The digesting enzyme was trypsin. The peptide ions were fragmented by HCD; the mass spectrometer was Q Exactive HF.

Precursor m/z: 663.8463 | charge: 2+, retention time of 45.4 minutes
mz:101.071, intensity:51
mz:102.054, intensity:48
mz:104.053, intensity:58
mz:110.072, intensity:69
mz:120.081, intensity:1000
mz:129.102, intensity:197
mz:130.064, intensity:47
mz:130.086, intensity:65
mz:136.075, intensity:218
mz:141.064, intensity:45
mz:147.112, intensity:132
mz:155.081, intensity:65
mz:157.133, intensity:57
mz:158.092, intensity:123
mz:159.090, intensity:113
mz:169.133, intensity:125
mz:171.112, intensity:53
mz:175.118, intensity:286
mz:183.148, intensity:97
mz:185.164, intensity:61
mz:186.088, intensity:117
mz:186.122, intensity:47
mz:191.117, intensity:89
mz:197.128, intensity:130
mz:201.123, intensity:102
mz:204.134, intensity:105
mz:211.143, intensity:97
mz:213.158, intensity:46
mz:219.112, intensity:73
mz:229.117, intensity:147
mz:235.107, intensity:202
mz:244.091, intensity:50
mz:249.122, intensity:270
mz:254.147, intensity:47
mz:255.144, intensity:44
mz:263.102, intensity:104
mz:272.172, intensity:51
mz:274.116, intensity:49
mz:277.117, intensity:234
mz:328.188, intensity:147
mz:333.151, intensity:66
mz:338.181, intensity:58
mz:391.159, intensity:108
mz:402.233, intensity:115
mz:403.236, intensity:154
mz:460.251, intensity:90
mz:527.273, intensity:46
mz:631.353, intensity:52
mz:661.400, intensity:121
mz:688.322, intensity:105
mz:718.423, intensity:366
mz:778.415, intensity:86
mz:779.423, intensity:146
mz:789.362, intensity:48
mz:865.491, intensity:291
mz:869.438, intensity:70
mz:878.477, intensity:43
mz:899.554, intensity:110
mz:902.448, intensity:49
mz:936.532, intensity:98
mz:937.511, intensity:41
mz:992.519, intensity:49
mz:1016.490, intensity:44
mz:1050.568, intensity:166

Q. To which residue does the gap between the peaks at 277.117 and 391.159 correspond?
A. Observed 114.042, residue mass 114.043, matched to asparagine (N).

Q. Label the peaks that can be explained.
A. 175.12 is y1 +R, 338.18 is y2 +Y, 661.40 is y5 +PLL, 718.42 is y6 +G, 865.49 is y7 +F, 936.53 is y8 +A, 1050.57 is y9 +N, 277.12 is b2 +FE, 391.16 is b3 +N, 158.09 is y1-NH3, 460.25 is y8-NH3++, 249.12 is a2, 155.08 is int(GP), 183.15 is int(PL-CO), 186.09 is int(NA), 191.12 is int(AF-CO), 211.14 is int(PL), 219.11 is int(AF), 244.09 is int(EN), 102.05 is imm(E), 120.08 is imm(F), 136.08 is imm(Y)

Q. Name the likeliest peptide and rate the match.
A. FENAFGPLLYR
Match confidence: near certain
Also possible: none